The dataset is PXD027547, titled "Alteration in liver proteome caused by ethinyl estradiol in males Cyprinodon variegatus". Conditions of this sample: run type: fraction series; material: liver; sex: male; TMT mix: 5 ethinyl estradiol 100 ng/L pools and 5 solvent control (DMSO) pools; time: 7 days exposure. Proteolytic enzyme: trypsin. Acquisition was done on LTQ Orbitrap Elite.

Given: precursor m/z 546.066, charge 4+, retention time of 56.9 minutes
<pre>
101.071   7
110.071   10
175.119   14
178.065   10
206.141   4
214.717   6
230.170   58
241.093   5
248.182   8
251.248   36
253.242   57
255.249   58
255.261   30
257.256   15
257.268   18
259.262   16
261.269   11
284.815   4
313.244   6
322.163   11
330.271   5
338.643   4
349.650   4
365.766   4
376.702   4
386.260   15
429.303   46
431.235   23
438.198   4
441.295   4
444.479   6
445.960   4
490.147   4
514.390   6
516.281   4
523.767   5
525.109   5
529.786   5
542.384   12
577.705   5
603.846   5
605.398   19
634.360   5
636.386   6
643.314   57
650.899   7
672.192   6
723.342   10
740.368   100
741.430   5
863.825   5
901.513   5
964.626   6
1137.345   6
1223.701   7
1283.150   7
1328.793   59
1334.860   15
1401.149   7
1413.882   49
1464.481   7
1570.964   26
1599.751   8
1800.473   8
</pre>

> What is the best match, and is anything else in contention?
- AK(tmt)IQDK(tmt)EGIPPDQQR: 0.99

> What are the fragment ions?
* 101.071 = imm(Q)
* 175.119 = y1
* 230.170 = whole tag
* 322.163 = y5++
* 429.303 = b2
* 431.235 = y3
* 438.198 = internal-PPDQ
* 514.390 = a3
* 542.384 = b3
* 636.386 = b7++
* 643.314 = y5
* 723.342 = y6-NH3
* 740.368 = y6
* 1328.793 = b8

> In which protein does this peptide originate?
Ubiquitin-ribosomal protein eS31 fusion protein (A0A3Q2CF72), residues 53 to 67; number of other genes with the same peptide: 3.

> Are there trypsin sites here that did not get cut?
Missed cleavage count: 2; located after K2 and K6.